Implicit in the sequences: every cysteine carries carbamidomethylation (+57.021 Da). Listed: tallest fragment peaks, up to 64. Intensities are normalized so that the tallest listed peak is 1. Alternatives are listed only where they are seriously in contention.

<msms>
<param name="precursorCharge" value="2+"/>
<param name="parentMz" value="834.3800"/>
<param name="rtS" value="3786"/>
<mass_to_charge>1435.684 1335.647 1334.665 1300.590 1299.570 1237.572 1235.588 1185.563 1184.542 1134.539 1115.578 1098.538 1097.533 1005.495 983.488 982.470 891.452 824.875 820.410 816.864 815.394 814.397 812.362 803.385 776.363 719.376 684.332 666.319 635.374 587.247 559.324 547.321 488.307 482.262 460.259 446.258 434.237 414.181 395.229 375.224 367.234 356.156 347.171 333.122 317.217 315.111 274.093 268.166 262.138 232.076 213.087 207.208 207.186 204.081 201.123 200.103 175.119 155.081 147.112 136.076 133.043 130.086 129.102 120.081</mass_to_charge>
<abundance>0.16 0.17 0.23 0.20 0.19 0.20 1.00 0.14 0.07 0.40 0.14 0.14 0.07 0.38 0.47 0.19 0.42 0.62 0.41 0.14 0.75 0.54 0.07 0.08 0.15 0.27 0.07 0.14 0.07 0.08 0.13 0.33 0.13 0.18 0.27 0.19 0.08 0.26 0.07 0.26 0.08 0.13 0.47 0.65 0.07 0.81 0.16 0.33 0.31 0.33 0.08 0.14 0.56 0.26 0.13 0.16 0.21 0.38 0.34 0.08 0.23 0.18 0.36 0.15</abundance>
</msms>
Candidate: CATVTENATGDLATSR as its M+1 isotope
How sure: probable
Formula: C65H111N21O28S; Bonds covered: 11 of 15; Protein match: Kunitz-type protease inhibitor 2 (SPINT2, O43291); Residues: 88-103; Observed mass: 1666.745 Da (M+1 peak); Order not shown by the fragments: C1-A2, G10-D11, A13-S15
Assignments:
| m/z | ion |
|---|---|
| 1235.588 | y12 |
| 315.111 | b3-18 |
| 333.122 | b3 |
| 824.875 | precursor-18^2 |
| 891.452 | y9 |
| 820.410 | y8 |
| 1134.539 | y11 |
| 1005.495 | y10 |
| 547.321 | y5 |
| 232.076 | b2 |
| 719.376 | y7 |
| 414.181 | b4-18 |
| 204.081 | a2 |
| 1334.665 | y13 |
| 133.043 | a1 |
| 175.119 | y1 |
| 1435.684 | y14 |
| 201.123 | int. TV |
| 434.237 | y4 |
| 803.385 | y8-17 |

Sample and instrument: The sample material stems from Homo sapiens. The sample: strain: OVISE; material: cultured cells; genotype: ARID1A mutant with tet-inducible wild-type ARID1A; treatment: vehicle (DMSO); time: 96 h; medium: RPMI 1640 with 10% fetal calf serum. The peptides result from digestion with trypsin. These are HCD spectra.